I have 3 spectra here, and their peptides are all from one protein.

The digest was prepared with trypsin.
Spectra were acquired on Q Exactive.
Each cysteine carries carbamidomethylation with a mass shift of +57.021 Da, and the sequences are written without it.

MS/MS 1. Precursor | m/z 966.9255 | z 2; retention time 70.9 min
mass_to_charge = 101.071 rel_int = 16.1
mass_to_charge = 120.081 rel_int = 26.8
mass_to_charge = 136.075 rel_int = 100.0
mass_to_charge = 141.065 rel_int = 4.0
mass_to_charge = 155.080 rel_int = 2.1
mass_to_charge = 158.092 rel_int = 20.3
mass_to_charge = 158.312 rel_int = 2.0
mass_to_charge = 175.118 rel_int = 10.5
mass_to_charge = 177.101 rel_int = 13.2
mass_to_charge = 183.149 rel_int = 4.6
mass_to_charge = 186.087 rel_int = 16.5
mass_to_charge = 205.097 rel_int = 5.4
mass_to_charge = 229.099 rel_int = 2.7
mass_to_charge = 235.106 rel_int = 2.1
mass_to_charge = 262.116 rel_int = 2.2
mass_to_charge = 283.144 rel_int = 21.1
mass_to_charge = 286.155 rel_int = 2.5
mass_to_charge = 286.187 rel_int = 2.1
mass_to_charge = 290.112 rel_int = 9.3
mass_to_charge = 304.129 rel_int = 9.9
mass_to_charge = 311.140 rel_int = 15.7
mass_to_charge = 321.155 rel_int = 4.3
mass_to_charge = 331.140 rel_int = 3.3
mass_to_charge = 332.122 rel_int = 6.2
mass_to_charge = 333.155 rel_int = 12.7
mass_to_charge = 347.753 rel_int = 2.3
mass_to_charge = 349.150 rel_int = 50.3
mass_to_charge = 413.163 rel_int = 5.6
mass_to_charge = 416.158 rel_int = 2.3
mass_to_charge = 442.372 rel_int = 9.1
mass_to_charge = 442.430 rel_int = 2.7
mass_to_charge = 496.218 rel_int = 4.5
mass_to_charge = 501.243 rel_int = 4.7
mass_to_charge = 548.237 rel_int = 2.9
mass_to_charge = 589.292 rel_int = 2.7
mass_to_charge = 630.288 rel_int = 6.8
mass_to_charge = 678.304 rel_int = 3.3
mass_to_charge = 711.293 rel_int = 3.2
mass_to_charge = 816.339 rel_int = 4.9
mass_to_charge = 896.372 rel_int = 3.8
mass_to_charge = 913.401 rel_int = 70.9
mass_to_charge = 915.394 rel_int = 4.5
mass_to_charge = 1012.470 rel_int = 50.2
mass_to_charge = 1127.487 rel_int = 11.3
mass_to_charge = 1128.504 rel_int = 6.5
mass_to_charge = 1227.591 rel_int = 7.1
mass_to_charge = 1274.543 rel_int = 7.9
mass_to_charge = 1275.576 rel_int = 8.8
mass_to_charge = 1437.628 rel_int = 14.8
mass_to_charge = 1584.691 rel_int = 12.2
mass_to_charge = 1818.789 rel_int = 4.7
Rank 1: NAYFYFDVPGEEYYR
Chance of being right: 0.99
Explained peaks: 120.08: immonium F; 136.08: immonium Y; 155.08: internal PG; 158.09: a2; 175.12: y1; 186.09: b2; 235.11: internal AY; 283.14: internal YF-CO; 311.14: internal YF; 321.16: a3; 331.14: b3-H2O; 332.12: b3-NH3; 349.15: b3; 413.16: internal PGEE; 496.22: b4; 501.24: y3; 630.29: y4; 816.34: y6; 896.37: y7-NH3; 913.40: y7; 1012.47: y8; 1127.49: y9; 1437.63: y11; 1584.69: y12; 1818.79: y14

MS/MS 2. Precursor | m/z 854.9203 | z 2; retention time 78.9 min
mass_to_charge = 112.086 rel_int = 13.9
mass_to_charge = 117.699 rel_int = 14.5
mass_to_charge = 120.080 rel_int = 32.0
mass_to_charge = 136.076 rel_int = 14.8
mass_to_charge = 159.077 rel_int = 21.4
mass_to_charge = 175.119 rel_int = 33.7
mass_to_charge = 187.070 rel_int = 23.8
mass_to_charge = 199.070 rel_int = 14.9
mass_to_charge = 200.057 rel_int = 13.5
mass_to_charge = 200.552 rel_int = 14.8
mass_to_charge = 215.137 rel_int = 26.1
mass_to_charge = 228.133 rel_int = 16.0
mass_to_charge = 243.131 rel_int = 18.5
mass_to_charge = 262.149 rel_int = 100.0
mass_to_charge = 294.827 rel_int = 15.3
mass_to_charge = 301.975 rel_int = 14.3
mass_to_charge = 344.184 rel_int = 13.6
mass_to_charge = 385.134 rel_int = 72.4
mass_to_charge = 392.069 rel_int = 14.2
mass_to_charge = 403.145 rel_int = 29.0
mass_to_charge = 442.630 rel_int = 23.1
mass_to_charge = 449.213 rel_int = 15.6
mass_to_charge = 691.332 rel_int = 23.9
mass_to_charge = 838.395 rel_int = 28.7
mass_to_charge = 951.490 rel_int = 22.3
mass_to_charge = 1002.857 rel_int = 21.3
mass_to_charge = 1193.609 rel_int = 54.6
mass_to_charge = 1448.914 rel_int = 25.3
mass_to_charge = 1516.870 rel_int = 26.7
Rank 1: DADTIEIIFSINDSR
Chance of being right: 0.99
Explained peaks: 112.09: immonium R-NH3; 120.08: immonium F; 159.08: a2; 175.12: y1; 187.07: b2; 215.14: internal TI; 228.13: internal IN; 243.13: internal IE; 262.15: y2; 385.13: b4-H2O; 403.15: b4; 691.33: y6; 838.40: y7; 951.49: y8; 1193.61: y10

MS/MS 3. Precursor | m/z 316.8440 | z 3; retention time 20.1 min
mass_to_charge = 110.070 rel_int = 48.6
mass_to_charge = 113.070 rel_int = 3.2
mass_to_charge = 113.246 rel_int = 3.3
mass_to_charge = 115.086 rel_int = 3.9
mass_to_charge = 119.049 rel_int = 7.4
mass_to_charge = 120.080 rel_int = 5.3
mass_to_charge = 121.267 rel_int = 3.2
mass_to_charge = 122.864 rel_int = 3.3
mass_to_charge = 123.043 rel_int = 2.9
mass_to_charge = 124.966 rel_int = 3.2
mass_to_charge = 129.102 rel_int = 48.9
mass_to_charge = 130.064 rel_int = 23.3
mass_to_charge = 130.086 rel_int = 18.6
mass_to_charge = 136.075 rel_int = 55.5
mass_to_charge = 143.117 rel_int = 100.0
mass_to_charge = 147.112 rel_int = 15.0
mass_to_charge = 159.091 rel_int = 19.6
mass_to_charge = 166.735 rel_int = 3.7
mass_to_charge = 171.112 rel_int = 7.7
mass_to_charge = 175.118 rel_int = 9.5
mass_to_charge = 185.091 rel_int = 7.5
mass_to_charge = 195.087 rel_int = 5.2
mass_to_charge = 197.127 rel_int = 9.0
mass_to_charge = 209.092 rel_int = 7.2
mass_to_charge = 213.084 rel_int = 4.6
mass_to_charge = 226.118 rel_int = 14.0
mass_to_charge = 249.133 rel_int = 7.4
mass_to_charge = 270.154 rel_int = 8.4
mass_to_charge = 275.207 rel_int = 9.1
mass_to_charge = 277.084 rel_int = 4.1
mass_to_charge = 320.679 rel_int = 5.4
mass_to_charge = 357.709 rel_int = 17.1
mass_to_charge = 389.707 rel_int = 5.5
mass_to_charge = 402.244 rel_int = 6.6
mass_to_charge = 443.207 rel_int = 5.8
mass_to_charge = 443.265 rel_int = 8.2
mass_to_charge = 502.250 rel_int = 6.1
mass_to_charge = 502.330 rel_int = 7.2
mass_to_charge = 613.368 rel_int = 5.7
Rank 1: GLM[+15.9949]EINKK
Chance of being right: 0.95
Explained peaks: 129.10: y1-H2O; 130.09: y1-NH3; 143.12: a2; 147.11: y1; 171.11: b2; 275.21: y2; 357.71: y6-CH4SO^2+; 389.71: y6^2+; 502.33: y4; 613.37: y5-H2O

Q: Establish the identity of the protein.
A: Uncharacterized protein (HMPREF9195_00544, A0AA87NTT5, Treponema medium).

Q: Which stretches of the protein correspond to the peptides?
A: GLMEINKK (330-337), DADTIEIIFSINDSR (428-442), NAYFYFDVPGEEYYR (445-459).

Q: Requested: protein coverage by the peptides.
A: The peptides include 38 of the 534 residues of the protein (7%).